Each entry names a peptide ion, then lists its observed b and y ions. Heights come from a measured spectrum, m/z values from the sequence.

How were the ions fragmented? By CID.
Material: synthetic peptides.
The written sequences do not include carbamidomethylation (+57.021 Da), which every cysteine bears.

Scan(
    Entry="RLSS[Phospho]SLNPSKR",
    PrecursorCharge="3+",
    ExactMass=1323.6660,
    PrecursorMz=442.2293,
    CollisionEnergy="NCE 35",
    data={175.1190: (7, "y1"), 244.1530: (40, "y4++"), 262.6151: (5, "b4++"), 270.1924: (22, "b2"), 301.1745: (23, "y5++"), 303.2139: (3, "y2"), 357.2245: (2, "b3"), 357.7165: (9, "y6++"), 362.6731: (2, "b6++"), 390.2459: (12, "y3"), 401.2325: (4, "y7++"), 419.6946: (4, "b7++"), 484.7317: (1, "y8++"), 487.2987: (100, "y4"), 524.2228: (2, "b4"), 528.2477: (4, "y9++"), 575.7844: (2, "b10++"), 584.7897: (22, "y10++"), 601.3416: (23, "y5"), 611.2549: (19, "b5"), 714.4257: (2, "y6"), 724.3389: (9, "b6"), 838.3818: (8, "b7")}
)

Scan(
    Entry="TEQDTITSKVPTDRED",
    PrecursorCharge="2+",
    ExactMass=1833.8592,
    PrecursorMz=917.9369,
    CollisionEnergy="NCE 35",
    data={359.1561: (1, "b3"), 419.1885: (11, "y3"), 474.1831: (3, "b4"), 523.7593: (2, "y9++"), 534.2155: (1, "y4"), 575.2308: (3, "b5"), 600.8090: (1, "b11++"), 635.2631: (3, "y5"), 681.3490: (11, "y12++"), 688.3148: (7, "b6"), 732.3159: (100, "y6"), 738.8625: (5, "y13++"), 786.8969: (4, "b14++"), 789.3625: (2, "b7"), 802.8917: (16, "y14++"), 831.3843: (25, "y7"), 851.4182: (21, "b15++"), 867.4130: (1, "y15++"), 876.3945: (3, "b8"), 959.4792: (8, "y8"), 1004.4895: (5, "b9"), 1046.5112: (12, "y9"), 1103.5579: (44, "b10"), 1147.5590: (23, "y10"), 1260.6431: (6, "y11"), 1361.6907: (6, "y12"), 1416.6853: (7, "b13"), 1476.7177: (3, "y13")}
)

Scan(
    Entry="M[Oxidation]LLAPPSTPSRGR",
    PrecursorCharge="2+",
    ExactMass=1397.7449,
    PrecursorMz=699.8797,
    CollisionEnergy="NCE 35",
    data={232.1404: (3, "y2"), 261.1267: (10, "b2"), 337.1906: (3, "y6++"), 374.2108: (32, "b3"), 380.7067: (3, "y7++"), 388.2415: (6, "y3"), 429.2330: (8, "y8++"), 445.2479: (8, "b4"), 475.2736: (5, "y4"), 477.7594: (100, "y9++"), 513.2780: (29, "y10++"), 542.3007: (3, "b5"), 569.8200: (22, "y11++"), 572.3263: (29, "y5"), 584.3132: (10, "b11++"), 626.3621: (14, "y12++"), 639.3535: (10, "b6"), 673.3740: (14, "y6"), 726.3855: (5, "b7"), 760.4060: (3, "y7"), 827.4332: (6, "b8"), 857.4588: (11, "y8"), 954.5115: (48, "y9"), 1011.5179: (3, "b10"), 1025.5487: (13, "y10"), 1138.6327: (3, "y11"), 1167.6190: (3, "b11"), 1224.6405: (5, "b12"), 1251.7168: (3, "y12")}
)

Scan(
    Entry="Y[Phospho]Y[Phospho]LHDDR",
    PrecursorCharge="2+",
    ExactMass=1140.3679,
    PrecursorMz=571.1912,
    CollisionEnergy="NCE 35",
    data={175.1190: (23, "y1"), 271.6195: (4, "y4++"), 290.1459: (84, "y2"), 328.1616: (2, "y5++"), 369.1084: (1, "b4++"), 405.1729: (56, "y3"), 426.6219: (3, "b5++"), 449.6764: (16, "y6++"), 484.1354: (8, "b6++"), 487.0666: (59, "b2"), 542.2318: (76, "y4"), 600.1506: (7, "b3"), 655.3158: (46, "y5"), 737.2096: (38, "b4"), 852.2365: (100, "b5"), 898.3455: (2, "y6"), 967.2634: (43, "b6")}
)

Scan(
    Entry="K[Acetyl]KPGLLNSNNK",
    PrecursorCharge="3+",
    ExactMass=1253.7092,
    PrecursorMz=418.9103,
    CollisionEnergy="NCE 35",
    data={261.1557: (3, "y2"), 283.6867: (11, "b5++"), 288.6404: (13, "y5++"), 299.2078: (8, "b2"), 340.2287: (60, "b6++"), 345.1825: (22, "y6++"), 375.1987: (15, "y3"), 396.2605: (4, "b3"), 397.2502: (13, "b7++"), 401.7245: (13, "y7++"), 440.7662: (3, "b8++"), 453.2820: (2, "b4"), 462.2307: (33, "y4"), 478.7616: (14, "y9++"), 497.7876: (1, "b9++"), 542.8091: (3, "y10++"), 554.8091: (2, "b10++"), 566.3661: (46, "b5"), 576.2736: (100, "y5"), 679.4501: (14, "b6"), 689.3577: (8, "y6")}
)

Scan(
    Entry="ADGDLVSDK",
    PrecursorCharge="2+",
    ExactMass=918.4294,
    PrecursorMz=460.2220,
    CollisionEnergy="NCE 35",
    data={147.1128: (3, "y1"), 187.0713: (29, "b2"), 244.0928: (3, "b3"), 262.1397: (7, "y2"), 349.1718: (79, "y3"), 359.1198: (12, "b4"), 367.1900: (1, "y7++"), 424.7034: (8, "y8++"), 448.2402: (69, "y4"), 472.2038: (10, "b5"), 561.3243: (37, "y5"), 571.2722: (21, "b6"), 658.3043: (3, "b7"), 676.3512: (7, "y6"), 733.3727: (100, "y7"), 773.3312: (4, "b8"), 848.3996: (11, "y8")}
)

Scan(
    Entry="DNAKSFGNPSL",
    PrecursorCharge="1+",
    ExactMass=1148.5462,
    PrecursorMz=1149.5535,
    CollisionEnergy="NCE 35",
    data={429.2092: (5, "b4"), 430.2296: (3, "y4"), 487.2511: (3, "y5"), 516.2413: (14, "b5"), 634.3195: (8, "y6"), 663.3097: (22, "b6"), 720.3311: (15, "b7"), 721.3515: (42, "y7"), 834.3741: (93, "b8"), 849.4465: (36, "y8"), 920.4836: (26, "y9"), 931.4268: (18, "b9"), 1018.4589: (36, "b10"), 1034.5265: (100, "y10")}
)